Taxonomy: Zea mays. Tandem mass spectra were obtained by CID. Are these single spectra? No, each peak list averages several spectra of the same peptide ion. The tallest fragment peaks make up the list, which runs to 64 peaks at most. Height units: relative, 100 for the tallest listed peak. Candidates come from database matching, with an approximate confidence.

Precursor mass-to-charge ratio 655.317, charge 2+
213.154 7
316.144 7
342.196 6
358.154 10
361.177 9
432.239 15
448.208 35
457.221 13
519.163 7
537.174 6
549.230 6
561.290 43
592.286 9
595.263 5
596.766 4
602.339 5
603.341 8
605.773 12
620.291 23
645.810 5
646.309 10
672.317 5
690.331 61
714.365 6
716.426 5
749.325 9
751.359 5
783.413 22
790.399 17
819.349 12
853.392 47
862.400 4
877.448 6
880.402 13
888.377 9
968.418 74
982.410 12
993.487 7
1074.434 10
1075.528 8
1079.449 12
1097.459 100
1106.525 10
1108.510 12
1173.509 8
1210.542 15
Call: VLEDYELSEGR
ID confidence: 0.99
PTMs: none
Molecular formula: C56H88N14O22
Theoretical neutral mass: 1308.6198 Da
Intensity explained: 67%
Residues the ladder does not order: E9-R11
Annotation: y9 = 1097.459, y8 = 968.418, y6 = 690.331, y7 = 853.392, y5 = 561.290, y4 = 448.208, y10 = 1210.542, b4 = 457.221, y10^2+ = 605.773, y9-18 = 1079.449, int. LED = 358.154, p-18^2+ = 646.309, b6 = 749.325, y3 = 361.177, b2 = 213.154, b3 = 342.196, int. EDYE = 537.174, y9^2+ = 549.230, y6-18 = 672.317, y10-18^2+ = 596.766, b7 = 862.400